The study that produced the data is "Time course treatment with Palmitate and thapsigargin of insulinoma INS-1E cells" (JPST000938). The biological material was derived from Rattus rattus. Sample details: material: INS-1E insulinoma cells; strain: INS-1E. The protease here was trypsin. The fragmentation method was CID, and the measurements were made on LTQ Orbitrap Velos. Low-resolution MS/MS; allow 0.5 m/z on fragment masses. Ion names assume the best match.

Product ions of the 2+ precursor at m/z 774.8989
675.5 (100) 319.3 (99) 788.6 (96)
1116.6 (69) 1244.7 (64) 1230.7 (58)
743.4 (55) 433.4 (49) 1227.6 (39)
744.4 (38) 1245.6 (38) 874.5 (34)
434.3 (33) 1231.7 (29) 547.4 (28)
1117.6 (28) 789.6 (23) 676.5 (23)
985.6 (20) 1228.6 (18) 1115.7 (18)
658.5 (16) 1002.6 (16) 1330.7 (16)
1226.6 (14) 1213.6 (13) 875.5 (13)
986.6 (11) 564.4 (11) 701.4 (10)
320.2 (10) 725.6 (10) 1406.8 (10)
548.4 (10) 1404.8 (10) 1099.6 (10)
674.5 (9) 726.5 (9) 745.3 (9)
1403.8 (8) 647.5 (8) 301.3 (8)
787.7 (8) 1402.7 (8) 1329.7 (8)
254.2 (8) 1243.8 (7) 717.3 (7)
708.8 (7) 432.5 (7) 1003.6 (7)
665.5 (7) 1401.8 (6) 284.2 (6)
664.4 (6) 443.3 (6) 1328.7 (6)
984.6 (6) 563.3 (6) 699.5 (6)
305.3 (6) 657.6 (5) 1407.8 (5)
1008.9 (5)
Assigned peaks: 319.3 -> y3+; 434.3 -> y4+; 563.3 -> y5+; 664.4 -> y6+; 874.5 -> y8+; 1002.6 -> y9+; 1116.6 -> y10+; 433.4 -> b1+; 547.4 -> b2+; 675.5 -> b3+; 788.6 -> b4+; 1115.7 -> b7+; 1230.7 -> b8+; 301.3 -> y3-H2O+; 984.6 -> y9-H2O+; 985.6 -> y9-NH3+; 1099.6 -> y10-NH3+; 657.6 -> b3-H2O+; 658.5 -> b3-NH3+; 1213.6 -> b8-NH3+; 647.5 -> a3+; 548.4 -> b2+ M+1; 676.5 -> b3+ M+1; 789.6 -> b4+ M+1; 875.5 -> y8+ M+1; 1003.6 -> y9+ M+1; 1117.6 -> y10+ M+1; 1231.7 -> b8+ M+1
Peptide: [iTRAQ8plex]-QNQIPTEDGSR (99%)
Intensity explained: 62% | Bond coverage: 8 of 10 | Source protein: Actin-histidine N-methyltransferase (Setd3, G3V6U9)